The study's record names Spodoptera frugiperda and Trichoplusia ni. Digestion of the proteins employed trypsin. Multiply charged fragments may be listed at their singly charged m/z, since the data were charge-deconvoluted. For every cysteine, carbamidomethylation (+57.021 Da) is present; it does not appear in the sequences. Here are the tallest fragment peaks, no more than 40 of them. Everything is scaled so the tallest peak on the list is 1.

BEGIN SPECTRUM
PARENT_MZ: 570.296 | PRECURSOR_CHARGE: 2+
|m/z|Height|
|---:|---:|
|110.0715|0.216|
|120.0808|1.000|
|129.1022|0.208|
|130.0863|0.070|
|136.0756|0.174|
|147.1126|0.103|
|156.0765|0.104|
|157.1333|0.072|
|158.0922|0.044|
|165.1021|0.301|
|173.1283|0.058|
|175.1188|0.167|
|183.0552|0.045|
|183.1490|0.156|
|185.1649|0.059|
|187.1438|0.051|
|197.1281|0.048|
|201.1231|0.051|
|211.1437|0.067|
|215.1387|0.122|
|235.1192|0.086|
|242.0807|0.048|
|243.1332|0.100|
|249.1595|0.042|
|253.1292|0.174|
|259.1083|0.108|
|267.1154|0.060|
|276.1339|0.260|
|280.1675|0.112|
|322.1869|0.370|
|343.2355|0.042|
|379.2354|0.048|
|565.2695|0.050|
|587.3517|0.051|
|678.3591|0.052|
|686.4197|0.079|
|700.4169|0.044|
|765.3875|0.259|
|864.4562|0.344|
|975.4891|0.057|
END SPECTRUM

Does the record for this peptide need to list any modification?
Nope.

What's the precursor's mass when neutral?
Computed: 1138.577 Da. Method: (m/z − 1.00728) × 2.

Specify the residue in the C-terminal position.
Arginine [R].

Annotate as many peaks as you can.
120.08 imm(F), 158.09 y1-NH3, 173.13 internal SI-CO, 175.12 y1, 201.12 internal SI, 259.11 b2-NH3, 276.13 b2, 322.19 y2, 565.27 y4, 678.36 y5, 765.39 y6, 864.46 y7, 975.49 y8-NH3

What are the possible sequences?
1) FQVSIQDFR - confident, 99%

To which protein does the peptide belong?
Succinate-CoA ligase subunit beta (SFRICE_004928, A0A2H1VJW1, Spodoptera frugiperda), residues 59 to 67 (not unique: other genes encoding it, 1).

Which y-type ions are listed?
y1, y2, y4, y5, y6 and y7.

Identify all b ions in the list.
b2.

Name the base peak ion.
The annotation at m/z 120.0808 is imm(F), which stands for the immonium ion of phenylalanine.